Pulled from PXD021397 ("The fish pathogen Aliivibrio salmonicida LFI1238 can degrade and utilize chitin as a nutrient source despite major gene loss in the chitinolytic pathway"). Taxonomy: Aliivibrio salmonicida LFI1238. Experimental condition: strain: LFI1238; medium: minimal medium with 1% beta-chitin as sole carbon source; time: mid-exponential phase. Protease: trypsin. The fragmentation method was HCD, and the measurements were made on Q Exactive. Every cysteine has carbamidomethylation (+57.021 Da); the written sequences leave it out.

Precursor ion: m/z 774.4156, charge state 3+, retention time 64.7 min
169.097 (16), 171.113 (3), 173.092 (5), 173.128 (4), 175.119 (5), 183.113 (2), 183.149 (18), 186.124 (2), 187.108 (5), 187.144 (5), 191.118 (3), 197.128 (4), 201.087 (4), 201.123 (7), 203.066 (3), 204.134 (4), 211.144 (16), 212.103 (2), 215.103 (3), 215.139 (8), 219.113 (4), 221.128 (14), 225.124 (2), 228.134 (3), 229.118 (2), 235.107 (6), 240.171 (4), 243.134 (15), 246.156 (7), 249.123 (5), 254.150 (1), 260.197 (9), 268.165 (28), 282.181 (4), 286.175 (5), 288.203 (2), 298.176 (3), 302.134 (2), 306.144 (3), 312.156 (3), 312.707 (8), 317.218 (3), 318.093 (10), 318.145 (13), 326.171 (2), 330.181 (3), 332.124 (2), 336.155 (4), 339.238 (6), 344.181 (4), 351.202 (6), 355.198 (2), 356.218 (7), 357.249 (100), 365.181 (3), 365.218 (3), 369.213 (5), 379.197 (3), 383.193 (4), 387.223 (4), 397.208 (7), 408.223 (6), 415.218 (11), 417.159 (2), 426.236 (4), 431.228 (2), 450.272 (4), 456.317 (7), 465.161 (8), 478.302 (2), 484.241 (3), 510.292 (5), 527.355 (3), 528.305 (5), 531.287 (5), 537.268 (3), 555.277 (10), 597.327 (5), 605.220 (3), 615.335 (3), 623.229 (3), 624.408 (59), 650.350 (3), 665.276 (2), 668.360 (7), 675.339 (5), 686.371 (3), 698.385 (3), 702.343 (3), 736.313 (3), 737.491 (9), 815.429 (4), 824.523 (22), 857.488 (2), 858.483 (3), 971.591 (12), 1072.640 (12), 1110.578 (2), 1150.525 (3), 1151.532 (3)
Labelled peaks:
* 260.20 = y2
* 357.25 = y3
* 456.32 = y4
* 527.36 = y5
* 624.41 = y6
* 312.71 = y6²⁺
* 737.49 = y7
* 824.52 = y8
* 971.59 = y9
* 1072.64 = y10
* 173.09 = b2
* 286.18 = b3
* 415.22 = b4
* 528.31 = b5
* 615.34 = b6
* 686.37 = b7
* 1150.53 = b11
* 339.24 = y3-H2O
* 268.17 = b3-H2O
* 397.21 = b4-H2O
* 510.29 = b5-H2O
* 597.33 = b6-H2O
* 668.36 = b7-H2O
* 815.43 = b8-H2O
* 387.22 = a4
* 169.10 = internal PA
* 171.11 = internal AV
* 173.13 = internal LS-CO
* 183.11 = internal LS-H2O
* 183.15 = internal LP-CO
* 187.11 = internal DV-CO
* 187.14 = internal TI-CO
* 191.12 = internal AF-CO
* 197.13 = internal VP
* 201.12 = internal LS
* 203.07 = internal SD
* 211.14 = internal LP
* 215.10 = internal DV
* 215.14 = internal TI
* 219.11 = internal AF
* 221.13 = internal TF-CO
* 225.12 = internal IE-H2O
* 235.11 = internal FS
* 243.13 = internal IE
* 249.12 = internal TF
* 282.18 = internal LPA
* 298.18 = internal SLP
* 306.14 = internal SAF
* 318.09 = internal SDD
* 318.15 = internal TFS-H2O
* 326.17 = internal TIE-H2O
* 336.16 = internal TFS
* 344.18 = internal TIE
* 356.22 = internal IEL
* 365.22 = internal PAVP
* 369.21 = internal SLPA
* 417.16 = internal SDDV
* 465.16 = internal FSDD
* 478.30 = internal PAVPL
* 1151.53 = b11 isotope
Possible sequences:
1. ATIELSAFSDDVTFSLPAVPLK (99%)
Modifications: none | Elemental formula: C107H169N23O34 | Precursor mass error: +2.0 ppm | Cleavages seen: 16 of 21 | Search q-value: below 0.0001 | From protein: Exported protein (VSAL_I1577, B6ELU4) | Order not shown by the fragments: A1-T2, F8-D11, L21-K22